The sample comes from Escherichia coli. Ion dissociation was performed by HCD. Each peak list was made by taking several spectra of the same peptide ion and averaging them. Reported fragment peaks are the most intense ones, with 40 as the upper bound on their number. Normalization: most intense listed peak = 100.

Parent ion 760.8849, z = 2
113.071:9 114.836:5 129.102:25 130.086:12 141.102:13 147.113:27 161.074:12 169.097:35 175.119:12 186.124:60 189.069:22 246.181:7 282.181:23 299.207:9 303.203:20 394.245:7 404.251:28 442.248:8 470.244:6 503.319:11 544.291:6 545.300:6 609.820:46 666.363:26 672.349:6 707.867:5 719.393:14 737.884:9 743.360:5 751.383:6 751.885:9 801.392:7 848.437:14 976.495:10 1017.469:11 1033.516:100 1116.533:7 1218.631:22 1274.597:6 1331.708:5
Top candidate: GMLK(cm)GQESEVTGVK - confident, 99%
Elemental formula: C63H109N17O24S
Theoretical neutral mass: 1519.7552 Da
Intensity explained: 48%
Cleavages seen: 10 of 13
Protein match: Elongation factor G (fusA, P0A6M8)
Protein's organism: Escherichia coli
Order not fixed by the main ion series: G1-M2, L3-K4, S8-E9
Marked peaks:
129.102,y1-H2O
130.086,y1-NH3
147.113,y1
161.074,a2
189.069,b2
246.181,y2
303.203,y3
404.251,y4
470.244,b4-H2O
503.319,y5
719.393,y7
751.885,parent-H2O^2+
848.437,y8
976.495,y9
1033.516,y10